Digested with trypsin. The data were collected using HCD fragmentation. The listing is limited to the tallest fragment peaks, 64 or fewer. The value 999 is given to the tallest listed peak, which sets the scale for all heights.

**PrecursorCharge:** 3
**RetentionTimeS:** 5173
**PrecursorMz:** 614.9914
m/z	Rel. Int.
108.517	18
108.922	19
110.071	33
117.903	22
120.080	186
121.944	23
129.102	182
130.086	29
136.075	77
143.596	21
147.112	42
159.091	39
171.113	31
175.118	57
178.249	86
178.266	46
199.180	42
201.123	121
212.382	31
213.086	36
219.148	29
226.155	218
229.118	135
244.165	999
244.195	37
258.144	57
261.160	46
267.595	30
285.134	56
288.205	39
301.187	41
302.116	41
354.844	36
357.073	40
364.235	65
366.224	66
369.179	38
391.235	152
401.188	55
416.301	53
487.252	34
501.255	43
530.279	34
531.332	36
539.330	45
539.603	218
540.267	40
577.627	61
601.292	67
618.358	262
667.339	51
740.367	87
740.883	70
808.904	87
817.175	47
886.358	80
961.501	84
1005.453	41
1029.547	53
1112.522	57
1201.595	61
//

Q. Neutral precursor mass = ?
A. It comes to 1841.952 Da, via (m/z − 1.00728) × 3.

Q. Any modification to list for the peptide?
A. Negative.

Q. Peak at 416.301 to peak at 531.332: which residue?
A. Peak-to-peak difference 115.031; matches aspartate (D), residue mass 115.027.

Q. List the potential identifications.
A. ILHFLEEDDISDKIR (prob. 99%)

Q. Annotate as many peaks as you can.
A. 110.071: immonium H, 120.080: immonium F, 175.118: y_1, 199.180: a_2, 288.205: y_2, 364.235: b_3, 366.224: y_6++, 416.301: y_3, 531.332: y_4, 539.603: y_13+++, 601.292: y_10-H2O++, 618.358: y_5, 740.367: y_12++, 808.904: y_13++, 961.501: y_8, 1112.522: b_9